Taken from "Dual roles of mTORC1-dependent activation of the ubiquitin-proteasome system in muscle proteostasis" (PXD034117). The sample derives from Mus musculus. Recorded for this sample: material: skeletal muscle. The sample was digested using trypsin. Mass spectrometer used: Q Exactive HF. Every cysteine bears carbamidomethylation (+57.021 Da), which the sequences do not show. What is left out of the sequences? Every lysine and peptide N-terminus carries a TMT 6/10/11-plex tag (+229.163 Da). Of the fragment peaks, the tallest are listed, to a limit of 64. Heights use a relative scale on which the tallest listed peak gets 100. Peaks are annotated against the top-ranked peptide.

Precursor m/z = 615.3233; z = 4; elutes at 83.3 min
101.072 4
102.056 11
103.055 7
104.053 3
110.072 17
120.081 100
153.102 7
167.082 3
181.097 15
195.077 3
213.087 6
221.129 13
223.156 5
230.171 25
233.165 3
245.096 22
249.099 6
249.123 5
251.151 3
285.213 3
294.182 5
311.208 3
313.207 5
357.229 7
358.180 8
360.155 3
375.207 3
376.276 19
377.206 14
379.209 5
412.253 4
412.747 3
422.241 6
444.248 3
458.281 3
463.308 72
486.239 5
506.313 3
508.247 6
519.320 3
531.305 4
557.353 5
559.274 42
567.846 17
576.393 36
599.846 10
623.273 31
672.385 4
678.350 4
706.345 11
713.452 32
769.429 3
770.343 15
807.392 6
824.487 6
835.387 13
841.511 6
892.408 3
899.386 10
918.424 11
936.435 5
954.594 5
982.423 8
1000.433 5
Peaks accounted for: Imm-Q 101.072, Imm-E 102.056, Imm-M 104.053, Imm-H 110.072, Imm-F 120.081, int TF-CO 221.129, y2-H2O++ 223.156, intact tag 230.171, int PM[Oxidation] 245.096, int TF 249.123, int HI 251.151, y4++ 357.229, int LPM[Oxidation] 358.180, y1 376.276, b1 377.206, int LQH 379.209, y5-H2O++ 412.253, y5-NH3++ 412.747, b2-CH4SO 444.248, y2 463.308, int PM[Oxidation]LQ 486.239, b2 508.247, b3-CH4SO 559.274, y8-CH4SO++ 567.846, y3 576.393, y8++ 599.846, b3 623.273, b4-CH4SO 706.345, y4 713.452, b4 770.343, y5-NH3 824.487, b5-CH4SO 835.387, y5 841.511, b5 899.386, b6-CH4SO 936.435, y6 954.594, b6-H2O 982.423, b6 1000.433
Leading candidate: M[Oxidation]MDFETFLPM[Oxidation]LQHISK (confidence 0.90) / MM[Oxidation]DFETFLPM[Oxidation]LQHISK (confidence 0.10)
Mods: oxidation on M1 and oxidation on M10
Precursor error: +5.2 ppm
Share of listed intensity explained: 82%
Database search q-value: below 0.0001
Protein's organism: Mus musculus
Neutral mass: 2457.264 Da
Residues the ladder does not order: F7-L8, P9-M10